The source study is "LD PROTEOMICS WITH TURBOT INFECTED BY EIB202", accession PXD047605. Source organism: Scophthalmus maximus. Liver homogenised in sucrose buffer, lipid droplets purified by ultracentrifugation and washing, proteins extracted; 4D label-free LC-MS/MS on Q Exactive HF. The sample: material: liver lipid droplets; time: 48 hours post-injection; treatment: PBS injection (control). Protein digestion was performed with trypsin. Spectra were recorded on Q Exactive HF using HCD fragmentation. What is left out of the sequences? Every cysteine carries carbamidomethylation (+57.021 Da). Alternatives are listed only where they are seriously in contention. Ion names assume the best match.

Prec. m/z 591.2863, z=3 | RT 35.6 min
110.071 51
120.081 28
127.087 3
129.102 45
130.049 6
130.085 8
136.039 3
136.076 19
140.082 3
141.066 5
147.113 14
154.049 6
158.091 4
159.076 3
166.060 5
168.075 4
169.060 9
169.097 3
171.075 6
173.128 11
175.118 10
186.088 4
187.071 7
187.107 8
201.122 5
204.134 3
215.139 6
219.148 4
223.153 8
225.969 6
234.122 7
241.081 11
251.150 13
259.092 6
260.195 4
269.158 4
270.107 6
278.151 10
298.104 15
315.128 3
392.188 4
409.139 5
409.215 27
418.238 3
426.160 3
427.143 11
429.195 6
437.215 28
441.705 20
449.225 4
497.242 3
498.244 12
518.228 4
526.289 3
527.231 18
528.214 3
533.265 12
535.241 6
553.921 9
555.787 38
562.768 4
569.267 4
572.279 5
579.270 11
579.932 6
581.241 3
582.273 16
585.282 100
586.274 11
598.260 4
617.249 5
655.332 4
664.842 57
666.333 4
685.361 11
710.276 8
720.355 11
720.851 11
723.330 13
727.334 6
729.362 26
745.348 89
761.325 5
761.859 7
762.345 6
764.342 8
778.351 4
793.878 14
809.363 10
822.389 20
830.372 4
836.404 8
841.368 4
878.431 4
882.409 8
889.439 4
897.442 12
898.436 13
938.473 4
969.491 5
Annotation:
- 585.28: precursor-H2O^3
- 664.84: y_11^2
- 555.79: y_9^2
- 120.08: imm. F
- 409.22: y_3
- 729.36: y_12^2
- 822.39: y_14^2
- 136.08: imm. Y
- 298.10: b_3-NH3
- 793.88: y_13^2
- 723.33: PDLYSF internal
- 897.44: y_7
- 685.36: y_5
- 720.85: y_12-NH3^2
- 720.36: y_12-H2O^2
- 427.14: b_4-NH3
- 241.08: EE-H2O internal
- 175.12: y_1
- 169.06: b_2-NH3
- 187.07: GE internal
- 259.09: EE internal
- 535.24: b_10-H2O^2
- 429.20: b_8-H2O^2
- 572.28: y_4
- 186.09: b_2
- 392.19: y_3-NH3
- 158.09: a_2
- 168.08: b_2-H2O
- 449.23: y_7^2
- 315.13: b_3
- 159.08: GE-CO internal
- 426.16: b_4-H2O
Candidate sequences:
- QGEEFAGRPDLYSFR | 99%
Calculated mass: 1770.8325 Da; Matched intensity: 44%; Neutral mass: 1770.837 Da; Order not shown by the fragments: F5-A6, G7-R8, P9-D10, S13-F14